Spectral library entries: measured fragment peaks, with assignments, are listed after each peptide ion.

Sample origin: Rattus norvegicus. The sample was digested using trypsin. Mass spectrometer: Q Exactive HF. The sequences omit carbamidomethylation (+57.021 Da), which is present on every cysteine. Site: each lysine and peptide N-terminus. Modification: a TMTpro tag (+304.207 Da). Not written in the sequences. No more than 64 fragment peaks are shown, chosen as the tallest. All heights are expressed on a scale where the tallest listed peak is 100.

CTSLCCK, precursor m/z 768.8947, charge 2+
138.055: 1
179.169: 1
230.170: 9
232.177: 2
233.180: 6
305.214: 7 (intact tag)
323.225: 1
388.288: 2
437.250: 3 (a1)
451.320: 6 (y1)
465.245: 9 (b1)
538.297: 2 (a2)
566.293: 5 (b2)
611.243: 1
611.350: 9 (y2)
625.330: 2 (a3)
635.313: 2 (b3-H2O)
653.324: 10 (b3)
738.414: 4 (a4)
748.398: 2 (b4-H2O)
759.889: 2 (precursor-H2O++)
766.409: 10 (b4)
771.381: 16 (y3)
835.431: 1
884.464: 6 (y4)
898.444: 3 (a5)
912.408: 1
926.439: 8 (b5)
971.497: 7 (y5)
995.460: 2
1058.476: 3 (a6)
1071.439: 2
1072.544: 10 (y6)
1077.454: 2
1086.469: 4 (b6)
1104.480: 4
1143.472: 3
1150.494: 4
1216.509: 1
1232.577: 9
1284.637: 2
1290.659: 1
1304.610: 6
1307.620: 7
1331.620: 2
1346.621: 2
1349.631: 1
1358.627: 5
1361.646: 1
1363.642: 5
1375.645: 88
1379.658: 21
1381.663: 66
1404.642: 5
1445.774: 1
1492.756: 1
1536.782: 100 (precursor)
Reliability: 0.99

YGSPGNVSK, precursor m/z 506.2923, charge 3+
110.071: 53
120.044: 4
136.076: 14 (immonium Y)
146.060: 18
147.113: 8
155.081: 6
159.092: 8
172.072: 4
174.055: 30
175.119: 8
186.124: 4
199.087: 10
212.067: 7
227.082: 6
230.170: 15
232.177: 4
233.180: 7
248.181: 4
269.088: 10
269.125: 16 (int PGN)
290.146: 4
305.214: 22 (intact tag)
323.225: 15
364.252: 4
376.252: 4
388.288: 10
392.247: 12
419.188: 4
419.257: 15
440.283: 13 (a1)
450.272: 6
451.320: 100 (y1)
468.277: 12 (b1)
492.310: 12
504.347: 4
520.305: 36
522.357: 60
525.299: 17 (b2)
532.342: 14
538.352: 76 (y2)
577.326: 31
582.252: 14
584.336: 17 (a3)
594.320: 11 (b3-H2O)
612.331: 59 (b3)
631.410: 10
637.421: 8 (y3)
663.373: 6
663.378: 7
691.370: 34 (b4-H2O)
695.404: 4
712.431: 5
766.405: 29 (b5)
788.385: 10
805.412: 23
822.440: 7
852.456: 7 (a6)
880.448: 28 (b6)
1189.639: 5
1234.730: 7
1343.795: 6
1344.787: 22
1371.789: 17
1736.955: 9
Reliability: 0.99